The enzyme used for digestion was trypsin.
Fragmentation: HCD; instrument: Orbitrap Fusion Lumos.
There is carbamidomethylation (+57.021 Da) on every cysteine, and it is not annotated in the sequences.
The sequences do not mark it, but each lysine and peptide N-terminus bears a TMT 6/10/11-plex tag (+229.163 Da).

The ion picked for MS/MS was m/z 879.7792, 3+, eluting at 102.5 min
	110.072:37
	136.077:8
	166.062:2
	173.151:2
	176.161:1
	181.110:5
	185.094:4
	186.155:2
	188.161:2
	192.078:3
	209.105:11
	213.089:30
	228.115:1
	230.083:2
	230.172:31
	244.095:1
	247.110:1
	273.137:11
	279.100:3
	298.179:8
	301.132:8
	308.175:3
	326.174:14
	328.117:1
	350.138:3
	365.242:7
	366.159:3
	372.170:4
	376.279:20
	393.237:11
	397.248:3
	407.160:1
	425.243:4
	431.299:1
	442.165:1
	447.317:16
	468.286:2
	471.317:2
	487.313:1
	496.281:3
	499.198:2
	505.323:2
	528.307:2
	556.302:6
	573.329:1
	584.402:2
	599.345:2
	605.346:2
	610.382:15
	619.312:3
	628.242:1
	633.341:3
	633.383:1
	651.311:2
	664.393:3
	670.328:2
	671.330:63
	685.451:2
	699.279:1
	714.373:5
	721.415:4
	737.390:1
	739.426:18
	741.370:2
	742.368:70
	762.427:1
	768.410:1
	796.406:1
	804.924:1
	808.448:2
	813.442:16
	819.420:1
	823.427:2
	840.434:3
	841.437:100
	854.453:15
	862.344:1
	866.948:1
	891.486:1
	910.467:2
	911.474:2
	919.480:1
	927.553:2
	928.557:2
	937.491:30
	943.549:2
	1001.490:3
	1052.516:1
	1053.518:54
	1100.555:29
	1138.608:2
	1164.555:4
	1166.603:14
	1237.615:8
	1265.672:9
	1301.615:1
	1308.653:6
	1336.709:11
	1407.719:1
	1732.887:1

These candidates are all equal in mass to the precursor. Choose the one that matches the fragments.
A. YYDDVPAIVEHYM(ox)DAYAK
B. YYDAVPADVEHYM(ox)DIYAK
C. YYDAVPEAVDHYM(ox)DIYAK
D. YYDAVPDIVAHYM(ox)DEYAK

YYDAVPDIVAHYM(ox)DEYAK (D).

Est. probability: 99%
Labelled peaks:
* 110.072 = Imm-H
* 136.077 = Imm-Y
* 181.110 = AH-CO internal
* 185.094 = PD-CO internal
* 209.105 = AH internal
* 213.089 = PD internal
* 230.172 = whole tag
* 273.137 = HY-CO internal
* 279.100 = YD internal
* 301.132 = HY internal
* 308.175 = VAH internal
* 326.174 = PDI internal
* 350.138 = YDA internal
* 365.242 = a(1)
* 372.170 = AHY internal
* 376.279 = y(1)
* 393.237 = b(1)
* 425.243 = VPDI internal
* 447.317 = y(2)
* 496.281 = PDIVA internal
* 528.307 = a(2)
* 556.302 = b(2)
* 610.382 = y(3)
* 619.312 = y(8)-CH4SO^2+
* 633.341 = PDIVAH internal
* 651.311 = y(8)^2+
* 671.330 = b(3)
* 714.373 = a(4)
* 721.415 = y(4)-H2O
* 737.390 = b(11)^2+
* 739.426 = y(4)
* 742.368 = b(4)
* 813.442 = a(5)
* 823.427 = b(5)-H2O
* 841.437 = b(5)
* 854.453 = y(5)
* 937.491 = y(6)-CH4SO
* 1001.490 = y(6)
* 1053.518 = b(7)
* 1100.555 = y(7)-CH4SO
* 1138.608 = a(8)
* 1164.555 = y(7)
* 1166.603 = b(8)
* 1237.615 = y(8)-CH4SO
* 1265.672 = b(9)
* 1301.615 = y(8)
* 1308.653 = y(9)-CH4SO
* 1336.709 = b(10)
* 1407.719 = y(10)-CH4SO
* 1732.887 = y(13)-CH4SO